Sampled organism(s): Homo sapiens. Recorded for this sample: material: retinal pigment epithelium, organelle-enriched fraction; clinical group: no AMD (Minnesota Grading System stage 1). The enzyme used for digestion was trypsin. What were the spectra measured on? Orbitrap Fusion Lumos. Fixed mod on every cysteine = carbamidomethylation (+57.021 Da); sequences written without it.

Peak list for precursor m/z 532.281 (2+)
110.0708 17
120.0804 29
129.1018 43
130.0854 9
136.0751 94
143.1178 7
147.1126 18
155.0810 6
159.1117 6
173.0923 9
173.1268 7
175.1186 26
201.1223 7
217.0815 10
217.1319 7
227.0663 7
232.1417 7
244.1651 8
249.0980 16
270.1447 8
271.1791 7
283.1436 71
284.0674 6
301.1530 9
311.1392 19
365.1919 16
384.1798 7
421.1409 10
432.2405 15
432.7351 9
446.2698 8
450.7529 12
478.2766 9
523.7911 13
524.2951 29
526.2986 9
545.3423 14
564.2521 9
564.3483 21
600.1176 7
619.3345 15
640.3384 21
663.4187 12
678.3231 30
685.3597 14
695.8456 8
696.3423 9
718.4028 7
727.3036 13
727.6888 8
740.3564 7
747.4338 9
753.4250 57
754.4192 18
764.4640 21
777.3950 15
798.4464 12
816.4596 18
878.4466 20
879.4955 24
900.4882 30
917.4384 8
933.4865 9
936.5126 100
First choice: YFLNHIEK, probability 99%
Chemical formula: C51H74N12O13
Matched intensity: 41%
Bonds covered: 5 of 7
Protein: WW domain-containing transcription regulator protein 1 (WWTR1, Q9GZV5)
Precursor neutral mass: 1062.547 Da
Stretches of unproven order: H5-E7
Interpreted peaks: [(110.0708, "imm(H)"), (120.0804, "imm(F)"), (129.1018, "y1-H2O"), (130.0854, "y1-NH3"), (136.0751, "imm(Y)"), (147.1126, "y1"), (283.1436, "a2"), (311.1392, "b2"), (365.1919, "int(LNH)"), (450.7529, "y7^2"), (478.2766, "int(LNHI)"), (526.2986, "y4"), (640.3384, "y5"), (753.4250, "y6"), (900.4882, "y7"), (917.4384, "b7")]
Likely co-fragmented peptide: KGDTVYILR (2+, m/z 532.81): y1 175.1186, b3 301.1530, y4 564.3483, y5 663.4187, y6 764.4640, y7 879.4955, y8 936.5126